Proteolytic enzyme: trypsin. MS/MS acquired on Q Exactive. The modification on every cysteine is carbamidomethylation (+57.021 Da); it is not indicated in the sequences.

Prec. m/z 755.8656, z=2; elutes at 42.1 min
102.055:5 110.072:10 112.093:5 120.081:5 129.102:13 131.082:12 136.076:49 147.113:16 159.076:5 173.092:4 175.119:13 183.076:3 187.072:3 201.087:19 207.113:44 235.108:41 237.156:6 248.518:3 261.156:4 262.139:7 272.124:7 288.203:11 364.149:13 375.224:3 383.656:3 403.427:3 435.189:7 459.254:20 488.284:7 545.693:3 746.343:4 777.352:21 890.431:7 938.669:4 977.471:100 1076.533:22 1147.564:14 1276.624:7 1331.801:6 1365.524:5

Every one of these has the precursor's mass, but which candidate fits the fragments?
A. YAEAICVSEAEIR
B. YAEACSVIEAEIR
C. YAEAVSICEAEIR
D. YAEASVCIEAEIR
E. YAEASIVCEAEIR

C: YAEAVSICEAEIR. The counts of b and y ions that match are 9 for A, 9 for B, 12 for C, 10 for D and 10 for E.

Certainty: 0.99
Fragment assignments: y8 = 977.471; immonium Y = 136.076; a2 = 207.113; b2 = 235.108; y9 = 1076.533; y6 = 777.352; int(AE) = 201.087; y10 = 1147.564; y1 = 175.119; b3 = 364.149; y2 = 288.203; y11 = 1276.624; y4 = 488.284; b4 = 435.189; y7 = 890.431; int(AEA) = 272.124; immonium E = 102.055; int(AE-CO) = 173.092; int(AE-H2O) = 183.076